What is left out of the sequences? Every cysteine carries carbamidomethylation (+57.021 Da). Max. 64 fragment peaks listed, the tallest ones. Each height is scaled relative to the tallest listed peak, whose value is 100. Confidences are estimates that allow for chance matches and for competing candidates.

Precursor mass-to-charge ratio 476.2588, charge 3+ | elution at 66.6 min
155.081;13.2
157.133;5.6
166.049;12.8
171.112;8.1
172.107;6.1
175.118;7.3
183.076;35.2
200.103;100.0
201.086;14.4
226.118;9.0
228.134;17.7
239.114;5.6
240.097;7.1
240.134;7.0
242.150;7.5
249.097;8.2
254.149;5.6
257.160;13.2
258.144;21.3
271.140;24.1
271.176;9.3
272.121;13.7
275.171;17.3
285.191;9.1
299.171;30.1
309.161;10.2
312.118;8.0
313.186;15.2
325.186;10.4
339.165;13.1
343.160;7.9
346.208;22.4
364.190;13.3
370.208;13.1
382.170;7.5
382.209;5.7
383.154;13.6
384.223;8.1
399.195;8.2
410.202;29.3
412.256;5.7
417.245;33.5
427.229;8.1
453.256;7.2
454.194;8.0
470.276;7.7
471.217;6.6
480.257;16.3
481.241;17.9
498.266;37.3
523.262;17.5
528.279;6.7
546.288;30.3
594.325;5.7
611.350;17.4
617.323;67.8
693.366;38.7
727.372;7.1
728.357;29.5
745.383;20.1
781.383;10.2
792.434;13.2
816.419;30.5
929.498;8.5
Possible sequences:
1. AQVAGAIAQAEAAQK (99%)
PTMs: none; Calculated mass: 1425.7576 Da; Error: -2.1 ppm; Share of listed intensity explained: 74%; Source protein: Succinate-semialdehyde dehydrogenase (gabD-2, Q5LN84); Location: 68-82; Species: Ruegeria pomeroyi; Residues the ladder does not order: A1-Q2, Q14-K15
Ion assignments: 275.171: y2, 346.208: y3, 417.245: y4, 546.288: y5, 617.323: y6, 745.383: y7, 816.419: y8, 929.498: y9, 200.103: b2, 299.171: b3, 370.208: b4, 427.229: b5, 498.266: b6, 611.350: b7, 257.160: y2-H2O, 258.144: y2-NH3, 528.279: y5-H2O, 727.372: y7-H2O, 728.357: y7-NH3, 364.190: y7-H2O++, 183.076: b2-NH3, 410.202: b5-NH3, 480.257: b6-H2O, 481.241: b6-NH3, 594.325: b7-NH3, 792.434: b9-H2O, 172.107: a2, 271.176: a3, 171.112: int(VA), 201.086: int(AE), 228.134: int(QV), 242.150: int(GAI), 271.140: int(AQA), 272.121: int(AEA), 313.186: int(IAQ), 343.160: int(AEAA), 384.223: int(AIAQ)

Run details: Species listed for the study: Alteromonas macleodii and Ruegeria pomeroyi DSS-3. Sample conditions: strain: DSS-3; material: cells; medium: acetate. Protease: trypsin. Measurements were performed with Orbitrap Fusion as the instrument.